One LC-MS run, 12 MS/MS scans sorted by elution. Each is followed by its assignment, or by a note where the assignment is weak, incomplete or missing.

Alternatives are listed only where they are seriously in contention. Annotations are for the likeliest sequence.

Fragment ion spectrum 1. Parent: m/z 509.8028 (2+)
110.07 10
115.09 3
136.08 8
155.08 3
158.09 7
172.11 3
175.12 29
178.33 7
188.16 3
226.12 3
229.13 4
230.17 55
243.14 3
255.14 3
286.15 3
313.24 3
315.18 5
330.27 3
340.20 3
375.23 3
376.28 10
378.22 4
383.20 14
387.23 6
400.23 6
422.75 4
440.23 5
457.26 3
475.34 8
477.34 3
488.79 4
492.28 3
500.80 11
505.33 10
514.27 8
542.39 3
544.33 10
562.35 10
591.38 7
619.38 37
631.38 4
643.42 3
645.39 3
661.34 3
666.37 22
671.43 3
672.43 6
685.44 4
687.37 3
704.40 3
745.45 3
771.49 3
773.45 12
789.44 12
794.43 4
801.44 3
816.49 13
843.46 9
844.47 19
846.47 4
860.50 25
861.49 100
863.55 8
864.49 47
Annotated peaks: 158.09 y1-NH3, 175.12 y1, 226.12 internal PGA, 229.13 y5++, 230.17 tag ion, 286.15 y3-NH3, 330.27 a1, 378.22 b6-H2O++, 383.20 y4-NH3, 387.23 b6++, 400.23 y4, 422.75 b7++, 440.23 y5-NH3, 457.26 y5, 477.34 a2, 500.80 precursor-H2O++, 505.33 b2, 514.27 y6, 562.35 b3, 591.38 a4, 619.38 b4, 661.34 y7, 745.45 a6, 773.45 b6
Leading candidate: K(tmt)FGGPGAR - 0.50; alternatively (tmt)-KFGGPGAR - 0.25
These differ only in where the modification sits.

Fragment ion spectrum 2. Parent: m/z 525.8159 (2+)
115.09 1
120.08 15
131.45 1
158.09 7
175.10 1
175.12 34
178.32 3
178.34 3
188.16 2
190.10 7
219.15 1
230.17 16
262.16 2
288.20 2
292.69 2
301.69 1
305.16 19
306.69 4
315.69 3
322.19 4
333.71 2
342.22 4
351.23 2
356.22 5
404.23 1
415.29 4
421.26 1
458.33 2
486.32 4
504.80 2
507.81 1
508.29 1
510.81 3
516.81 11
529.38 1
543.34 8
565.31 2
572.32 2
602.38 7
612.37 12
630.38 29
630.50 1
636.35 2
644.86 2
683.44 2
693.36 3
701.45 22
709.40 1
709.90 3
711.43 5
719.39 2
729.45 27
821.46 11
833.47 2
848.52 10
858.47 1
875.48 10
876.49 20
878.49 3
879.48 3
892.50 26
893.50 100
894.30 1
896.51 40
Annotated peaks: 120.08 immonium F, 158.09 y1-NH3, 175.12 y1, 230.17 tag ion, 305.16 y2-NH3, 306.69 b5-H2O++, 315.69 b5++, 322.19 y2, 356.22 b6-H2O++, 404.23 y3-NH3, 415.29 b2, 421.26 y3, 458.33 a3, 486.32 b3, 516.81 precursor-H2O++, 543.34 b4, 565.31 y5, 602.38 a5, 612.37 b5-H2O, 630.38 b5, 636.35 y6, 693.36 y7, 701.45 a6, 711.43 b6-H2O, 729.45 b6
Leading candidate: (tmt)-KGAGSVFR - 0.65; alternatively K(tmt)GAGSVFR - 0.20
These differ only in where the modification sits.
Protein's organism: Homo sapiens

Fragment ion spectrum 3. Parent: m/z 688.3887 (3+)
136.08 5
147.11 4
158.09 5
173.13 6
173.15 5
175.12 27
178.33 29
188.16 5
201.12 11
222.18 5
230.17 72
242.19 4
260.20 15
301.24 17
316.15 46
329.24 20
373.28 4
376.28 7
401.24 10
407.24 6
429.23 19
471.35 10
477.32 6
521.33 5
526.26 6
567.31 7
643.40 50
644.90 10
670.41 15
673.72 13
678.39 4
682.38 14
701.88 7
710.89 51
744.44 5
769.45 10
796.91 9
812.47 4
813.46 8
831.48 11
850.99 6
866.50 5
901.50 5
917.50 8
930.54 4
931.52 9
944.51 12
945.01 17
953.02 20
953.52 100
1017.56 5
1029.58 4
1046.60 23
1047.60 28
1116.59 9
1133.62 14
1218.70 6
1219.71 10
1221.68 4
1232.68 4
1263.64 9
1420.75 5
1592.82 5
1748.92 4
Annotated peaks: 136.08 immonium Y, 158.09 y1-NH3, 175.12 y1, 230.17 tag ion, 407.24 b6-H2O++, 471.35 b2, 526.26 y4, 567.31 y7++, 643.40 b4, 682.38 precursor-H2O+++, 701.88 y10-H2O++, 710.89 y10++, 744.44 b5, 769.45 b10++, 796.91 y12++, 813.46 b6-H2O, 831.48 b6, 850.99 b11++, 866.50 y5-NH3, 901.50 b12++, 930.54 b7, 945.01 b13++, 1017.56 b8, 1029.58 y6-NH3, 1046.60 y6, 1047.60 y6 iso1, 1116.59 y7-NH3, 1133.62 y7, 1232.68 y8, 1420.75 y10, 1592.82 y12
Leading candidate: (tmt)-KIGDTSVSYK(tmt)YTSR - 0.70; alternatively K(tmt)IGDTSVSYK(tmt)YTSR - 0.25
These differ only in where the modification sits.
Protein's organism: Homo sapiens

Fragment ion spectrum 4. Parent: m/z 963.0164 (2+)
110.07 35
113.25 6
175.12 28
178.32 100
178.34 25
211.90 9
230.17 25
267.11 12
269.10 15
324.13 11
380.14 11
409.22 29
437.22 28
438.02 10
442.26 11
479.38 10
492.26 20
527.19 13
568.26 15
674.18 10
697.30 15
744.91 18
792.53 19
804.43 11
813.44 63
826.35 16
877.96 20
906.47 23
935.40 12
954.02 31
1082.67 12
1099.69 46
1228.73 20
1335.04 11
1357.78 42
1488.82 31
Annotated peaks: 110.07 immonium H, 175.12 y1, 230.17 tag ion, 267.11 internal EH, 269.10 internal HM, 324.13 internal GEH, 409.22 a4, 437.22 b4, 568.26 b5, 697.30 b6, 744.91 y10++, 792.53 y4, 804.43 y11-H2O++, 813.44 y11++, 826.35 b7, 877.96 y12++, 906.47 y13++, 954.02 precursor-H2O++, 1082.67 y7-NH3, 1099.69 y7, 1228.73 y8, 1357.78 y9, 1488.82 y10
Leading candidate: IGEHMEEHGIK(tmt)FIR - 0.99
Modifications: a TMT 6/10/11-plex tag on K11
Monoisotopic mass: 1924.0192 Da
Protein's organism: Homo sapiens
Order taken from the database: H8-I10, K11-I13

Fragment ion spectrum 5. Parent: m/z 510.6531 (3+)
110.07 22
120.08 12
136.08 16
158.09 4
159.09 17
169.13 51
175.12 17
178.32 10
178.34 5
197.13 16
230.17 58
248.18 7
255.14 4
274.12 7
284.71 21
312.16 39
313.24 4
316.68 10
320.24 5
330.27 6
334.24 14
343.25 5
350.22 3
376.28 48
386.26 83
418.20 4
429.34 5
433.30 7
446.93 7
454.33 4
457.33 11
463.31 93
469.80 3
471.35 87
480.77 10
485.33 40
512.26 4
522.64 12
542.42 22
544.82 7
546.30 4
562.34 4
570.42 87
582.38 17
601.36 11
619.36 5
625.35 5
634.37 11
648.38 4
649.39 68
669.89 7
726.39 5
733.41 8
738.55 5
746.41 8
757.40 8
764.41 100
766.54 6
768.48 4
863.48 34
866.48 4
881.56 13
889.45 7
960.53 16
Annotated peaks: 159.09 immonium W, 169.13 internal VP-CO, 197.13 internal VP, 230.17 tag ion, 274.12 internal WS, 312.16 internal PVD, 316.68 y3-NH3++, 334.24 b4++, 376.28 y1, 429.34 internal K(tmt)V-CO, 454.33 b2-NH3, 457.33 internal K(tmt)V, 463.31 y2, 471.35 b2, 480.77 y6++, 542.42 a3, 570.42 b3, 649.39 y3, 746.41 y4-H2O, 764.41 y4, 766.54 b5, 863.48 y5, 881.56 b6, 960.53 y6
Leading candidate: IK(tmt)VPVDWSK(tmt) - 0.99
Modifications: a TMT 6/10/11-plex tag on K2 and a TMT 6/10/11-plex tag on K9
Monoisotopic mass: 1528.9383 Da
Protein's organism: Homo sapiens
Order taken from the database: I1-K2

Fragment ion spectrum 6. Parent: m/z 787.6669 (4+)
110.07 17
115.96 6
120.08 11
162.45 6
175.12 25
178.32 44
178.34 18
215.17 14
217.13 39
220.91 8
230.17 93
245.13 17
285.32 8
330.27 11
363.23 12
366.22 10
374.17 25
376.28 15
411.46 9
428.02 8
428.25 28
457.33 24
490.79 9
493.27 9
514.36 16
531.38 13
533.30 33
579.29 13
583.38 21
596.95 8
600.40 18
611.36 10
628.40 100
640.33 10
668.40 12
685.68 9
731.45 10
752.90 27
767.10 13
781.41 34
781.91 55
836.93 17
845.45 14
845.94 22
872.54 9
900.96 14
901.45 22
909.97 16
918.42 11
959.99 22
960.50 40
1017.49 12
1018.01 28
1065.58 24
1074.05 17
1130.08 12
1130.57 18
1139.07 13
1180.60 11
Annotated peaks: 120.08 immonium F, 175.12 y1, 217.13 internal PF-CO, 230.17 tag ion, 245.13 internal PF, 330.27 a1, 363.23 b5++, 428.25 b6-NH3++, 457.33 b2, 514.36 b3, 533.30 y6++, 579.29 y4, 600.40 a4, 611.36 b4-NH3, 628.40 b4, 640.33 y14+++, 752.90 y10++, 781.41 y11++, 781.91 y11++ iso1, 836.93 y12-NH3++, 845.45 y12++, 900.96 y13-NH3++, 959.99 y14++, 960.50 y14++ iso1, 1017.49 y15++, 1065.58 y6, 1074.05 y16++, 1180.60 y7
Leading candidate: K(tmt)VGNPFELDTQQGPQVDK(tmt)EQFER - 0.99
Modifications: a TMT 6/10/11-plex tag on K1 and a TMT 6/10/11-plex tag on K18
Monoisotopic mass: 3146.6402 Da
Protein's organism: Homo sapiens
Order taken from the database: K1-V2, F6-E7, T10-Q11, P14-V16, K18-E19, Q20-E22

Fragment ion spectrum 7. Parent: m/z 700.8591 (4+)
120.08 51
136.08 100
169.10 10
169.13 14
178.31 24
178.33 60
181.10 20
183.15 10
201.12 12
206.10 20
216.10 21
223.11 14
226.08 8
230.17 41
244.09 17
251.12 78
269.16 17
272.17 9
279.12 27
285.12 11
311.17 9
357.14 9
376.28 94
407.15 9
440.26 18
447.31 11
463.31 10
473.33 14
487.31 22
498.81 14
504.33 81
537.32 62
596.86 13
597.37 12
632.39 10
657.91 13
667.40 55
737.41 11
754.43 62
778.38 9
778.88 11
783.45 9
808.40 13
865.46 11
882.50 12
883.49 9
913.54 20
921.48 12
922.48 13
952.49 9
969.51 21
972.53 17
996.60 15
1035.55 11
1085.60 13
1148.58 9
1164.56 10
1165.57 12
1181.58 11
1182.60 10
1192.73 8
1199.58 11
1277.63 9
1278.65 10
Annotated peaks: 120.08 immonium F, 136.08 immonium Y, 201.12 internal LS, 216.10 internal SQ, 226.08 internal NE-H2O, 230.17 tag ion, 244.09 internal NE, 251.12 a2, 279.12 b2, 376.28 y1, 407.15 internal NEY, 487.31 y2-NH3, 504.33 y2, 667.40 y3, 737.41 y4-NH3, 754.43 y4, 778.38 b14++, 778.88 b14++ iso1, 865.46 y5-NH3, 952.49 y6-NH3, 969.51 y6, 1181.58 b11-H2O, 1199.58 b11
Leading candidate: MFLGDNAHLSIINEYLSQSYQK(tmt) - 0.90
Modifications: a TMT 6/10/11-plex tag on K22
Monoisotopic mass: 2799.4105 Da
Protein's organism: Homo sapiens
Order taken from the database: M1-F2, L3-I11, I12-E14, Y15-L16, S17-Q18

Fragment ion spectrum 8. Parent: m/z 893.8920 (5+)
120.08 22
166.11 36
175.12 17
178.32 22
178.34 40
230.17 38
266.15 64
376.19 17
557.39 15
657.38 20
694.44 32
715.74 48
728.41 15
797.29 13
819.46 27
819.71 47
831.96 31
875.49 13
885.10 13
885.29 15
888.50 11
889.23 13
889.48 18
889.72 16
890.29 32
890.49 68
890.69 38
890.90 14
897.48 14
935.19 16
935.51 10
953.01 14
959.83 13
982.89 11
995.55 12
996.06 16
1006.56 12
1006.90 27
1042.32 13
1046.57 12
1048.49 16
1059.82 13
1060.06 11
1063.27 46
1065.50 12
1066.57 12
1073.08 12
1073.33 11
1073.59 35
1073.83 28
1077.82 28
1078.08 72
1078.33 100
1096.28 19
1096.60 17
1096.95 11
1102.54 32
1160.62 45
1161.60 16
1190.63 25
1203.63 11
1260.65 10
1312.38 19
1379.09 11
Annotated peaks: 120.08 immonium F, 166.11 y2++, 175.12 y1, 230.17 tag ion, 266.15 y4++, 657.38 b4, 715.74 y18+++, 728.41 b5, 831.96 b11++, 875.49 b6, 888.50 b12++, 890.29 precursor-NH3^5, 890.49 precursor-NH3^5 iso1, 890.69 precursor-NH3^5 iso2, 982.89 b21+++, 1006.56 b22+++, 1048.49 y9-NH3, 1063.27 b24+++, 1065.50 y9, 1073.08 y18++, 1073.59 y18++ iso1, 1096.28 b25+++, 1160.62 b17++, 1190.63 b9, 1260.65 y11-NH3
Leading candidate: (tmt)-ANLEAFTVDK(tmt)DITLTNDK(tmt)PATAIGVIGNFTDAERR picked at isotope +1 - 0.90
Modifications: a TMT 6/10/11-plex tag on the N-terminus, a TMT 6/10/11-plex tag on K10 and a TMT 6/10/11-plex tag on K18
Monoisotopic mass: 4463.4269 Da
Protein's organism: Homo sapiens
Order taken from the database: A1-E4, T7-D9, K10-D11, T13-D17, K18-T21, I23-G24, G27-D31, A32-E33

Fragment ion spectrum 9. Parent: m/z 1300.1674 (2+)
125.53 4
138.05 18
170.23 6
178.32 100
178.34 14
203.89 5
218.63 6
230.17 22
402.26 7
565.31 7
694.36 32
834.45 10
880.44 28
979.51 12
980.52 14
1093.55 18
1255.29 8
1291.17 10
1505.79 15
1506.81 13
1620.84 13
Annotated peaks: 230.17 tag ion, 402.26 b2, 565.31 b3, 694.36 b4, 880.44 b5, 979.51 b6, 1093.55 b7, 1291.17 precursor-NH3++, 1505.79 y15
Leading candidate: (tmt)-TAYEWVNPAAYGLVVVTSSEGR picked at isotope +1 - 0.80; alternatively (tmt)-TAYEWVN(deam)PAAYGLVVVTSSEGR - 0.10
Deamidation and a 13C precursor both add about 1 Da.
Protein's organism: Homo sapiens

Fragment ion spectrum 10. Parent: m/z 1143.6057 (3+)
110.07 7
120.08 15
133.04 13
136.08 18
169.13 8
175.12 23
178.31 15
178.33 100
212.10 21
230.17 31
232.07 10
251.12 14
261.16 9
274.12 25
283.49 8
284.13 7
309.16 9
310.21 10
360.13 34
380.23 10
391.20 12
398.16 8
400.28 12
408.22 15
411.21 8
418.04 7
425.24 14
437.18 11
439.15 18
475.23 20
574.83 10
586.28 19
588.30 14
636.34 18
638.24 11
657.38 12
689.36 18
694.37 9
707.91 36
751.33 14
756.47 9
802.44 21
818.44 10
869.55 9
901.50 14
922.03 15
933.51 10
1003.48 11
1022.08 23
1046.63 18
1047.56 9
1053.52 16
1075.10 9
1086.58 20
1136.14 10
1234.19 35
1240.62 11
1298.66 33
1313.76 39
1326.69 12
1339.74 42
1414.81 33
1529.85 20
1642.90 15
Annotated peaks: 120.08 immonium F, 133.04 immonium C(cam), 175.12 y1, 230.17 tag ion, 251.12 a2, 309.16 internal PNP, 310.21 internal PVL, 360.13 internal C(cam)AQ, 408.22 internal PNPV, 425.24 internal PVLD, 439.15 b3, 636.34 internal PNPVLD, 638.24 b5, 657.38 y10++, 707.91 y11++, 751.33 b6, 922.03 y15++, 1022.08 y17++, 1046.63 y7, 1136.14 y19++, 1234.19 y21++, 1313.76 y10, 1339.74 y23++, 1414.81 y11, 1529.85 y12
Leading candidate: FMC(cam)AQLPNPVLDSISIIDTPGILSGEK(tmt)QR - 0.90
Modifications: carbamidomethylation on C3 and a TMT 6/10/11-plex tag on K27
Monoisotopic mass: 3427.8046 Da
Protein's organism: Homo sapiens
Order taken from the database: F1-C3, A4-Q5, P7-N8, P9-V10, L11-D12, S13-I14, S15-I17, P20-I22, L23-Q28

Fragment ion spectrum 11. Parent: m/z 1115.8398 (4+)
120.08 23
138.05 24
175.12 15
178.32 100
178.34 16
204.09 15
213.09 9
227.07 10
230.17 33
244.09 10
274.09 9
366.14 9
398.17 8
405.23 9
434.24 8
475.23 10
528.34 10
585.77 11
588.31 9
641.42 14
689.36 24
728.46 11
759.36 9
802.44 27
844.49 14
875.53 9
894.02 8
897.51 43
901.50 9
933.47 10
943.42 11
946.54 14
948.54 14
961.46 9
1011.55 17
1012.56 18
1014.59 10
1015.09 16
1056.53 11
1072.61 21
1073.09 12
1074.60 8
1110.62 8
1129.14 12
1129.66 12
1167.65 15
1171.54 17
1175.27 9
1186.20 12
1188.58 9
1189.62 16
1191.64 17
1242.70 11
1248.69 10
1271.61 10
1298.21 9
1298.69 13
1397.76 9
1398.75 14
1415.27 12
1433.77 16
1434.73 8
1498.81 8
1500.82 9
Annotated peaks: 120.08 immonium F, 175.12 y1, 230.17 tag ion, 528.34 b3, 641.42 b4, 728.46 b5, 875.53 b6, 946.54 b7, 1074.60 b8, 1191.64 y17++, 1433.77 y11
Leading candidate: (tmt)-QVALSFAQDFQEAGGSVLTN(deam)FEVK(tmt)GIEMAK(tmt)ESPSR picked at isotope +1 - 0.65

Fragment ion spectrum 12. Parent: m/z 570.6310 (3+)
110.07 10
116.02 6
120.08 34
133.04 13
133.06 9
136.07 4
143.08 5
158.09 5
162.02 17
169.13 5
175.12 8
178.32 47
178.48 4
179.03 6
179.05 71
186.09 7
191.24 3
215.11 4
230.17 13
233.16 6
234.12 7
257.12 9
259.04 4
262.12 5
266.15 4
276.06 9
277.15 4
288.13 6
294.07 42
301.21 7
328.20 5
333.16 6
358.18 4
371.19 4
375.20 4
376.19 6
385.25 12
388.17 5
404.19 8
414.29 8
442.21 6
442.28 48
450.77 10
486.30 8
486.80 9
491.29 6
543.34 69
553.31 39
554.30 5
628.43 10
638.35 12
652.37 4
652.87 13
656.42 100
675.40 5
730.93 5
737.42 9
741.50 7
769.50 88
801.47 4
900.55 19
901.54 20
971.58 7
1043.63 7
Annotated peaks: 120.08 immonium F, 133.04 immonium C(cam), 143.08 internal AA, 158.09 internal AN-CO, 179.05 y1, 186.09 internal AN, 230.17 tag ion, 234.12 internal NF-CO, 257.12 internal AAN, 262.12 internal NF, 276.06 y2-H2O, 294.07 y2, 301.21 b1, 333.16 internal ANF, 375.20 internal NFL, 388.17 internal MAAN, 404.19 internal AANF, 414.29 b2, 543.34 b3, 628.43 a4, 656.42 b4, 741.50 a5, 769.50 b5, 900.55 b6, 901.54 b6 iso1, 971.58 b7
Leading candidate: (tmt)-ALELLMAANFLDC(cam) - 0.99
Modifications: a TMT 6/10/11-plex tag on the N-terminus and carbamidomethylation on C13
Monoisotopic mass: 1708.8731 Da
Protein's organism: Homo sapiens
Order taken from the database: A8-L11

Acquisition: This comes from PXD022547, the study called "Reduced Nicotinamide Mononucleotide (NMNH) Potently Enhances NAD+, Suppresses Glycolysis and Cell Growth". The sample was obtained from Homo sapiens. Sample conditions: material: cultured cells. Protein digestion was performed with trypsin. Data were collected with HCD fragmentation on Orbitrap Fusion Lumos.